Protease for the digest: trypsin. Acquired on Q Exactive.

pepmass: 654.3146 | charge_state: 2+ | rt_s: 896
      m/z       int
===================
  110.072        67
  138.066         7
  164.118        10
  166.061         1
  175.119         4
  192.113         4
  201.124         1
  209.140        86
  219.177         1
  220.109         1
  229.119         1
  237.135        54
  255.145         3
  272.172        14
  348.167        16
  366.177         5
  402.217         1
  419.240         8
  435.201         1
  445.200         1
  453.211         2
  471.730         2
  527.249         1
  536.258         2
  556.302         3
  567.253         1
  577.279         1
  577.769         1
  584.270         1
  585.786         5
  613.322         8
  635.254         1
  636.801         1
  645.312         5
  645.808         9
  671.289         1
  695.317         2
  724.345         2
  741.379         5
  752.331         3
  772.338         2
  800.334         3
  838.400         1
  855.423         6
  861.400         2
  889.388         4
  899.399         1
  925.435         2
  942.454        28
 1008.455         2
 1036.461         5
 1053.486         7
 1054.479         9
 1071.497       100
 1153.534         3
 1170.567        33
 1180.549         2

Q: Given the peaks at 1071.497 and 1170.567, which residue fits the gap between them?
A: For a gap of 99.070, the match is valine (V), with residue mass 99.068.

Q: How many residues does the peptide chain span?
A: 11 residues.

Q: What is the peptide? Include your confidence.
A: HVESNQGHFPR, near certain, 99%

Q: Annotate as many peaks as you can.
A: 175.119 y(1) +R; 272.172 y(2) +P; 419.240 y(3) +F; 556.302 y(4) +H; 613.322 y(5) +G; 741.379 y(6) +Q; 855.423 y(7) +N; 942.454 y(8) +S; 471.730 y(8)²⁺; 1071.497 y(9) +E; 536.258 y(9)²⁺; 1170.567 y(10) +V; 585.786 y(10)²⁺; 237.135 b(2) +HV; 366.177 b(3) +E; 453.211 b(4) +S; 567.253 b(5) +N; 695.317 b(6) +Q; 752.331 b(7) +G; 889.388 b(8) +H; 445.200 b(8)²⁺; 1036.461 b(9) +F; 255.145 y(2)-NH3; 402.217 y(3)-NH3; 838.400 y(7)-NH3; 925.435 y(8)-NH3; 1053.486 y(9)-H2O; 1054.479 y(9)-NH3; 527.249 y(9)-H2O²⁺; 1153.534 y(10)-NH3; 577.279 y(10)-NH3²⁺; 348.167 b(3)-H2O; 435.201 b(4)-H2O; 209.140 a(2); 861.400 a(8); 645.312 parent-H2O²⁺; 645.808 parent-NH3²⁺; 201.124 int(VE-CO); 229.119 int(VE); 110.072 H immonium

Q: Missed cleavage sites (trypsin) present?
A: No.

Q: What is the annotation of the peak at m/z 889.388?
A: m/z 889.388, ion b(8), the first 8 residues (HVESNQGH), charge 1+.

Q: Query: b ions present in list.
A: b2, b3, b4, b5, b6, b7, b8 and b9.